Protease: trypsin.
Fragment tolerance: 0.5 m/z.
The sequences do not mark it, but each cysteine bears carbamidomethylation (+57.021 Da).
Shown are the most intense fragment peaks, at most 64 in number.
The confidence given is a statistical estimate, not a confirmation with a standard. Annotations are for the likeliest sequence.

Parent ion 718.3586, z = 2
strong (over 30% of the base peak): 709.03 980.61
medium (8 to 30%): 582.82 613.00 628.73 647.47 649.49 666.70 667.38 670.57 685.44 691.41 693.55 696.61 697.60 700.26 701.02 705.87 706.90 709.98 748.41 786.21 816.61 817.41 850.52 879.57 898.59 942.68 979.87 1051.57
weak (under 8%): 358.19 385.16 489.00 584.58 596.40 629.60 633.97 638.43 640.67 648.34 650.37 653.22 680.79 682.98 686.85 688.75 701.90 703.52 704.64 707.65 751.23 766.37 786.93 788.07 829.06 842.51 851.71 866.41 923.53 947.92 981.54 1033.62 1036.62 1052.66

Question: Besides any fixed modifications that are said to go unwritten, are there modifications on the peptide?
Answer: No modifications to list.

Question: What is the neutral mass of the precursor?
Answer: The value is 1434.703 Da, the product of (m/z − 1.00728) and 2.

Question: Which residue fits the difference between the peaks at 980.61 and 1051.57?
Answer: The gap is 70.96, which matches alanine (A), residue mass 71.04.

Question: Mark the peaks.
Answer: 709.03 = precursor-H2O²⁺, 980.61 = y8, 647.47 = y5, 1051.57 = y9, 748.41 = y6, 879.57 = y7, 582.82 = y10²⁺, 981.54 = y8 iso1, 682.98 = y12²⁺, 648.34 = y5 iso1, 1052.66 = y9 iso1

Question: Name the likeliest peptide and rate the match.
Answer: AAELATMTDEQKK
ID confidence: 0.99
Other candidates: none close

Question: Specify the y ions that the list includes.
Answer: y5, y6, y7, y8, y9, y10 and y12.

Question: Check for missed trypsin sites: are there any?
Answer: Missed cleavages: 1; C-terminal to K12.